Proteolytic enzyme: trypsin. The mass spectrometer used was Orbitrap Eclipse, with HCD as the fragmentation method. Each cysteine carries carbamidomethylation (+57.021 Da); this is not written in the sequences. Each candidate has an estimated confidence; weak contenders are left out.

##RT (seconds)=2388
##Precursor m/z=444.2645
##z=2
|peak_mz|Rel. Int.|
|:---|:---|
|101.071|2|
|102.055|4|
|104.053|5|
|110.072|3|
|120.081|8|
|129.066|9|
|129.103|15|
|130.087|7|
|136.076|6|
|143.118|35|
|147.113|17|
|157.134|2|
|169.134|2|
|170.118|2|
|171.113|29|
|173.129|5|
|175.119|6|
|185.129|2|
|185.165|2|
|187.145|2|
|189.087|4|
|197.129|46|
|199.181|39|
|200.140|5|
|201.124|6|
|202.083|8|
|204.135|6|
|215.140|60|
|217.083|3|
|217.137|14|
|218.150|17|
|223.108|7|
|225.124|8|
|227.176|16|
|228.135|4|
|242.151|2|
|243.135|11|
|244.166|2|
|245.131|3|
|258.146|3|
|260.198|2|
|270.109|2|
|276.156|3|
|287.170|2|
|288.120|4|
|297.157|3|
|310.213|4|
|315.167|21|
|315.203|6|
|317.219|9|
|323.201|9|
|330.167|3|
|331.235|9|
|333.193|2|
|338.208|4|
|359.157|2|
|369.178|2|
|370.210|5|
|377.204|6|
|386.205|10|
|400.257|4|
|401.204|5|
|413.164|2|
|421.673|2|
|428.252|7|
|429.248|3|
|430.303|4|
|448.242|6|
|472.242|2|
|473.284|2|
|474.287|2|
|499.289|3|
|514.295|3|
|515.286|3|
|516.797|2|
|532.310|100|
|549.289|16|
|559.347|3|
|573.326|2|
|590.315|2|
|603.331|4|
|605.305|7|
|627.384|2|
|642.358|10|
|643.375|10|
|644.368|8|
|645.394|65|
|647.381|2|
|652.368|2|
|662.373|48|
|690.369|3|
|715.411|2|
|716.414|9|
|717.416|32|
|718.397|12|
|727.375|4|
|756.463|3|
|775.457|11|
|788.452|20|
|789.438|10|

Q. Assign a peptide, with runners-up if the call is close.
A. VAASEILGK
P(correct): 99%

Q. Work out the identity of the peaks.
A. 147.113 (y1 +K), 204.135 (y2 +G), 317.219 (y3 +L), 430.303 (y4 +I), 559.347 (y5 +E), 717.416 (y7 +AS), 788.452 (y8 +A), 171.113 (b2 +VA), 242.151 (b3 +A), 129.103 (y1-18), 130.087 (y1-17), 143.118 (a2), 102.055 (imm E)
Probable second peptide in the scan: LLLTATEK, charge 2, m/z 444.77; its peaks: 227.176 (b2), 276.156 (y2), 377.204 (y3), 448.242 (y4), 549.289 (y5), 662.373 (y6), 775.457 (y7)